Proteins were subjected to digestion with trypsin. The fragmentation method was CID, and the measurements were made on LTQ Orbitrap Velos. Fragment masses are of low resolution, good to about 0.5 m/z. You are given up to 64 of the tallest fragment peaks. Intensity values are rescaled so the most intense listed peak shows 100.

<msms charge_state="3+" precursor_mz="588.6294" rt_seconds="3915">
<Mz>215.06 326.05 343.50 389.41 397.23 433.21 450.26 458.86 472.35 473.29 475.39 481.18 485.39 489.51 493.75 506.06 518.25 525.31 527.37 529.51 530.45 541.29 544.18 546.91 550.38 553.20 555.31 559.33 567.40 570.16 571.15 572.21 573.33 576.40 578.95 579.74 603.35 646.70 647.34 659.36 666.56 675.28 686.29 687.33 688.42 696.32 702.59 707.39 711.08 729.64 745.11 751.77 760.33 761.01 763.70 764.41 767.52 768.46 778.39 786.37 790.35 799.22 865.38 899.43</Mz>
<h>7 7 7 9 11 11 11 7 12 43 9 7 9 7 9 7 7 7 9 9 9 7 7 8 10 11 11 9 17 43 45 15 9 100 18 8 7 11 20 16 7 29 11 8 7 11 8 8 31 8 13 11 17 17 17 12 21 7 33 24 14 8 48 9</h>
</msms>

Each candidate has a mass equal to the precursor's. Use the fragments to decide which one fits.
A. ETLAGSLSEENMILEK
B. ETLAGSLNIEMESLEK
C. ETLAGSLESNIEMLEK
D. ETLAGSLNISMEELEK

Candidate D.

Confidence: very high
Labelled peaks: 397.23 [b4-18], 433.21 [y7^2], 450.26 [b9^2], 472.35 [b5], 493.75 [b10^2], 518.25 [y4], 541.29 [b6-18], 546.91 [y9^2], 550.38 [b11-18^2], 559.33 [b6], 603.35 [y10^2], 646.70 [y11^2], 647.34 [y5], 675.28 [y12^2], 711.08 [y13^2], 745.11 [b14^2], 760.33 [y6-18], 767.52 [y14^2], 778.39 [y6], 786.37 [b8], 865.38 [y7], 899.43 [b9]